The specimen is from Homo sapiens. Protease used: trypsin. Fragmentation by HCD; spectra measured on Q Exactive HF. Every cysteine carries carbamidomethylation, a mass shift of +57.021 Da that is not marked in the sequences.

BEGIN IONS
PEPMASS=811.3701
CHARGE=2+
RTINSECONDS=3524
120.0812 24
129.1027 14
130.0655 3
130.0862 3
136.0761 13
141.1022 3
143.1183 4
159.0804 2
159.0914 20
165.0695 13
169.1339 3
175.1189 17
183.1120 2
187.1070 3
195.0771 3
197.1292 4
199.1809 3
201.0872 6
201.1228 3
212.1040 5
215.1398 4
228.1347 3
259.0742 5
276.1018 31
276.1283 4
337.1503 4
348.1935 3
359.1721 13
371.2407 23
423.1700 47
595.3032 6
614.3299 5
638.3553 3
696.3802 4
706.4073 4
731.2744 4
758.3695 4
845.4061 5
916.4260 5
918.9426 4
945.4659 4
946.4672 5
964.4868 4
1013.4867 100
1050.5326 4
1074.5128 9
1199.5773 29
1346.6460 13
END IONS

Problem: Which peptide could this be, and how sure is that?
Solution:
* M(ox)QFWPASYLCFR [99%]

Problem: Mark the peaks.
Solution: 175.1189 y1+ | 595.3032 y4+ | 758.3695 y5+ | 845.4061 y6+ | 916.4260 y7+ | 1013.4867 y8+ | 1199.5773 y9+ | 1346.6460 y10+ | 276.1018 b2+ | 423.1700 b3+ | 212.1040 b2-CH4SO+ | 259.0742 b2-NH3+ | 359.1721 b3-CH4SO+ | 120.0812 Imm-F | 136.0761 Imm-Y | 159.0914 Imm-W

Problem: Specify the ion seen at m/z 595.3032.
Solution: m/z: 595.3032 | Ion: y4+ | Description: the last 4 residues (LCFR), charge 1+